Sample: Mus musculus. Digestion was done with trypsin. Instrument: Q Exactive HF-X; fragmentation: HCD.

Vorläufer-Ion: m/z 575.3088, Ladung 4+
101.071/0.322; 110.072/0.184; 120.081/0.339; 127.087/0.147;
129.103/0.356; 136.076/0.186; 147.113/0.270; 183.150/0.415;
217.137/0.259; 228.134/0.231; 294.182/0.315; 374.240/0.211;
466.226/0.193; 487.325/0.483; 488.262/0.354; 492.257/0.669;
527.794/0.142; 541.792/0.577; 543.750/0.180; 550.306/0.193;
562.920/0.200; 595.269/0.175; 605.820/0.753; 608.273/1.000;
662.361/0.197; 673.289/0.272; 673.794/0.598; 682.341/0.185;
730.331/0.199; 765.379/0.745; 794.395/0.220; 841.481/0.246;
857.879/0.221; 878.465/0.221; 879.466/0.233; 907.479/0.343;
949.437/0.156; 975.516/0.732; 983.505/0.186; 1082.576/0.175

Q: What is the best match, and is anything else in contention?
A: SKLNHNAAFVQIPIGLEGDFK
ID confidence: 90%
Other contenders: n/a

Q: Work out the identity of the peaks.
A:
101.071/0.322 [imm. Q]; 110.072/0.184 [imm. H]; 120.081/0.339 [imm. F]; 127.087/0.147 [?];
129.103/0.356 [y1-18]; 136.076/0.186 [?]; 147.113/0.270 [y1]; 183.150/0.415 [?];
217.137/0.259 [?]; 228.134/0.231 [internal-LN]; 294.182/0.315 [y2]; 374.240/0.211 [?];
466.226/0.193 [y4]; 487.325/0.483 [?]; 488.262/0.354 [y9(2+)]; 492.257/0.669 [b9(2+)];
527.794/0.142 [?]; 541.792/0.577 [b10(2+)]; 543.750/0.180 [?]; 550.306/0.193 [?];
562.920/0.200 [?]; 595.269/0.175 [y5]; 605.820/0.753 [b11(2+)]; 608.273/1.000 [?];
662.361/0.197 [b12(2+)]; 673.289/0.272 [?]; 673.794/0.598 [?]; 682.341/0.185 [?];
730.331/0.199 [?]; 765.379/0.745 [y7]; 794.395/0.220 [?]; 841.481/0.246 [?];
857.879/0.221 [?]; 878.465/0.221 [y8]; 879.466/0.233 [y8 13C]; 907.479/0.343 [?];
949.437/0.156 [?]; 975.516/0.732 [y9]; 983.505/0.186 [b9]; 1082.576/0.175 [b10]

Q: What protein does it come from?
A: Elongation factor G, mitochondrial (Gfm1, Q8K0D5), residues 193 to 213.

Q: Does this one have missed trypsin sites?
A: Missed sites: 1, after K2.